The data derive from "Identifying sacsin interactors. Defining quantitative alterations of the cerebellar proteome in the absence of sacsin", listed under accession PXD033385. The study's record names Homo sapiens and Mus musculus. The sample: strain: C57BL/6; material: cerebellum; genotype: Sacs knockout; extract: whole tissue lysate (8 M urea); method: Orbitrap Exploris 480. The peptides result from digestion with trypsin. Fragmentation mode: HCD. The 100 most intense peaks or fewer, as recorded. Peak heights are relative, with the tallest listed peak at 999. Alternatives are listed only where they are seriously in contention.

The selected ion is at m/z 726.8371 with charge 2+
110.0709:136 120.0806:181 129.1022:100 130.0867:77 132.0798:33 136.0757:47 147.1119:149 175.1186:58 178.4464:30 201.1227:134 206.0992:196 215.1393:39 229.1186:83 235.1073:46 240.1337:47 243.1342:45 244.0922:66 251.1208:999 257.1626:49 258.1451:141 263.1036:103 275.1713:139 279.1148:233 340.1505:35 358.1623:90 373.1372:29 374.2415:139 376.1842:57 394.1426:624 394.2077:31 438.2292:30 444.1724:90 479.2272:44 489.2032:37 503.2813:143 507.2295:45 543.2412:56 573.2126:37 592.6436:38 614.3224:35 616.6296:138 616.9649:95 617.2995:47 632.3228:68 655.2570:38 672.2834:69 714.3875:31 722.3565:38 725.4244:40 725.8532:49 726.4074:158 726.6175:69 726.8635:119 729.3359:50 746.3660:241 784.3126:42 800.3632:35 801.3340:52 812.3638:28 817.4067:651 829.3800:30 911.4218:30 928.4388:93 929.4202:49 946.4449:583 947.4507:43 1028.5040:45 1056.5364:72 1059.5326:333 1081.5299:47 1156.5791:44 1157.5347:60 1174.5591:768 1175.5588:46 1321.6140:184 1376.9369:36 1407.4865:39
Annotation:
147.1119 y1+ +K
275.1713 y2+ +Q
374.2415 y3+ +V
503.2813 y4+ +E
632.3228 y5+ +E
746.3660 y6+ +N
817.4067 y7+ +A
946.4449 y8+ +E
1059.5326 y9+ +L
1174.5591 y10+ +D
1321.6140 y11+ +F
279.1148 b2+ +MF
394.1426 b3+ +D
507.2295 b4+ +L
129.1022 y1-H2O+
130.0867 y1-NH3+
257.1626 y2-H2O+
258.1451 y2-NH3+
614.3224 y5-H2O+
729.3359 y6-NH3+
928.4388 y8-H2O+
929.4202 y8-NH3+
1157.5347 y10-NH3+
251.1208 a2+
201.1227 int(DL-CO)
215.1393 int(LE-CO)
229.1186 int(DL)
235.1073 int(FD-CO)
243.1342 int(LE)
244.0922 int(NE)
263.1036 int(FD)
340.1505 int(DLE-H2O)
358.1623 int(DLE)
373.1372 int(NEE)
376.1842 int(FDL)
444.1724 int(EANE)
120.0806 imm F
947.4507 y8+ isotope
1175.5588 y10+ isotope
Best match: MFDLEANEEVQK - 99%
Calculated mass: 1451.6602 Da | Mass error: -0.4 ppm | Bond coverage: 11 of 11 | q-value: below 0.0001 | Protein: A-type potassium channel modulatory protein DPP6 (Dpp6, Q9Z218) | Organism: Mus musculus | Observed mass: 1451.660 Da